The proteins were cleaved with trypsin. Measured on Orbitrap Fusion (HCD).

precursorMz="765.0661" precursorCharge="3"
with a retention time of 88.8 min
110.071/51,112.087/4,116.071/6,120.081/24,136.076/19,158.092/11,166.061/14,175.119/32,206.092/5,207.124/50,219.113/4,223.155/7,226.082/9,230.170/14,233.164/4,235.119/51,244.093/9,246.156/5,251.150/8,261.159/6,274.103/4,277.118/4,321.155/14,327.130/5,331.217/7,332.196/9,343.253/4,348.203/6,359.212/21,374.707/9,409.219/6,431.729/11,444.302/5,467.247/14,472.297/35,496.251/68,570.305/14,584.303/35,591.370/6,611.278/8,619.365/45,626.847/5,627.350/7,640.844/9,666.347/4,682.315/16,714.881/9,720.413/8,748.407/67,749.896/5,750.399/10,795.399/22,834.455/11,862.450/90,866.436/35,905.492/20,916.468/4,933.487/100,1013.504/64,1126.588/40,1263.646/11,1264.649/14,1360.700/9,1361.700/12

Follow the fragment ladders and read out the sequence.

In neutral form, the 3+ precursor at m/z 765.0661 has a mass of 2292.176 Da.

y series, read from the C-terminus, starting from water plus a proton (19.018):
y1 175.119: +156.101 = R
y3 409.219: +234.100 = maybe A + Y, or F + S, or H + P; order not shown
y4 496.251: +87.032 = S
y5 611.278: +115.027 = D
y6 682.315: +71.037 = A
y7 795.399: +113.084 = L/I
y8 866.436: +71.037 = A
y9 1013.504: +147.068 = F
y10 1126.588: +113.084 = L/I
y11 1263.646: +137.058 = H
y12 1360.700: +97.054 = P
Going from the last y ion to the whole peptide (MH+): 932.48 = a gap (residues unknown)

b ions read from the N-terminal end; the starting point is a proton (1.007):
b1 359.212: +358.205 = E with the terminal +229.16
b2 472.297: +113.085 = L/I
b3 619.365: +147.068 = F
b4 748.407: +129.042 = E
b5 862.450: +114.043 = N
b6 933.487: +71.037 = A

What the steps support is (tmt)-ELFENAPHLFALADS[234.100 Da]R; they leave the rest open. L is written for L/I.

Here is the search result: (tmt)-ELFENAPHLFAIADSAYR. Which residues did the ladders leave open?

- AY: calculated 234.100, observed 234.100
Calculated mass 2292.174 Da; observed 2292.176 Da.

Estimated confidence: confident
Annotation: b6 at 933.487; b5 at 862.450; y4 at 496.251; b4 at 748.407; y9 at 1013.504; Imm-H at 110.071; int(PH) at 235.119; int(PH-CO) at 207.124; b3 at 619.365; y10 at 1126.588; b2 at 472.297; b8++ at 584.303; y8 at 866.436; y1 at 175.119; Imm-F at 120.081; y7 at 795.399; b1 at 359.212; a6 at 905.492; Imm-Y at 136.076; y6 at 682.315; y2-NH3 at 321.155; y11 M+1 at 1264.649; intact tag at 230.170; y12 M+1 at 1361.700; y1-NH3 at 158.092; a5 at 834.455; y11 at 1263.646; b11++ M+1 at 750.399; int(EN) at 244.093; b9++ at 640.844; int(LFA) at 332.196; y12 at 1360.700; int(EN-H2O) at 226.082; a4 at 720.413; int(HL) at 251.150; y5 at 611.278; int(HL-CO) at 223.155; a1 at 331.217; int(LF) at 261.159; int(PHL) at 348.203; y3 at 409.219; a3 at 591.370; b11++ at 749.896; a2 at 444.302; int(ADS) at 274.103; b6-NH3 at 916.468; int(FA) at 219.113; int(LF-CO) at 233.164; Imm-R-NH3 at 112.087; int(FE) at 277.118